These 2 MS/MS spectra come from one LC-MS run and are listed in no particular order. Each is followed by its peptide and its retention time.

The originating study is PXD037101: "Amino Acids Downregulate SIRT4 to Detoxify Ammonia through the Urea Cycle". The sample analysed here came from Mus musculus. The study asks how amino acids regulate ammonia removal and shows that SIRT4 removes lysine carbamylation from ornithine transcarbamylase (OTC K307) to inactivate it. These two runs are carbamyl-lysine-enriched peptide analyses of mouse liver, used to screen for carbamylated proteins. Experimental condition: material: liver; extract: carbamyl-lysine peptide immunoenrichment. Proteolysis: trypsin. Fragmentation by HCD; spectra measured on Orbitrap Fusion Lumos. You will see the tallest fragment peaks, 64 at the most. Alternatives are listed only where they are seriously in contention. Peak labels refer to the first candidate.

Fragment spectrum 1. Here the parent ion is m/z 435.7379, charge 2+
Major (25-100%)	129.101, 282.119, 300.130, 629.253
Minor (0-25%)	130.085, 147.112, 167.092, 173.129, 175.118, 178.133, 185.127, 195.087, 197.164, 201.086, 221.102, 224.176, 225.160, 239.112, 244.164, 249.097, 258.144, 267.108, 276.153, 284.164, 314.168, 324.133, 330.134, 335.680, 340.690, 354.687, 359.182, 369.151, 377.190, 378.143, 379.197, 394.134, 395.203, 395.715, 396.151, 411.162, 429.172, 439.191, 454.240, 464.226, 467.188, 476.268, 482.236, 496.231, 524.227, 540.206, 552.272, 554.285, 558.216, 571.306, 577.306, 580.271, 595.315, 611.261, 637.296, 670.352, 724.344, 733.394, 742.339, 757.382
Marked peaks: 147.112: y1 +K, 276.153: y2 +E, 476.268: y4 +SI, 670.352: y5 +H[Carbamidomethyl], 335.680: y5++, 757.382: y6 +S, 379.197: y6++, 395.203: b3 +LSH[Carbamidomethyl], 482.236: b4 +S, 595.315: b5 +I, 129.101: y1-H2O, 130.085: y1-NH3, 258.144: y2-H2O, 377.190: b3-H2O, 464.226: b4-H2O, 577.306: b5-H2O, 173.129: a2, 454.240: a4, 369.151: int. SH[Carbamidomethyl]S
Possible peptides: {"LSH[Carbamidomethyl]SIEK": "90%"}
Retention time: 11.2 min

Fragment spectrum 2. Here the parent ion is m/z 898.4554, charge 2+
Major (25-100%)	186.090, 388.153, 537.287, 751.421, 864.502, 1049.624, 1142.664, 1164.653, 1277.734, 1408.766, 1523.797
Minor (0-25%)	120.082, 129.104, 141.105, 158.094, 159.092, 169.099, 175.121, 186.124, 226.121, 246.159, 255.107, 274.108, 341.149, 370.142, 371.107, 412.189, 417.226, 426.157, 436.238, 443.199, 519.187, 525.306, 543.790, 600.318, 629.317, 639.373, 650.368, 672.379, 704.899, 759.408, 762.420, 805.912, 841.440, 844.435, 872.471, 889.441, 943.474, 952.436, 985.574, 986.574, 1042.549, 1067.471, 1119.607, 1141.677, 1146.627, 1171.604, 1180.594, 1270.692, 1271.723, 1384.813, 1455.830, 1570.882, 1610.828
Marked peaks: 175.121: y1 +R, 436.238: y3 +FN, 537.287: y4 +T, 650.368: y5 +L, 751.421: y6 +T, 864.502: y7 +L, 1049.624: y8 +K[Carbamidomethyl], 525.306: y8++, 1164.653: y9 +D, 1277.734: y10 +I, 639.373: y10++, 1408.766: y11 +M, 704.899: y11++, 1523.797: y12 +D, 762.420: y12++, 1610.828: y13 +S, 805.912: y13++, 841.440: y14++ +A, 186.090: b2 +NA, 388.153: b4 +SD, 519.187: b5 +M, 1146.627: y9-H2O, 255.107: b3-H2O, 370.142: b4-H2O, 158.094: a2, 889.441: precursor-H2O++, 274.108: int. ASD, 120.082: immonium F
Possible peptides: {"NASDMIDK[Carbamidomethyl]LTLTFNR": "90%"}
Retention time: 46.6 min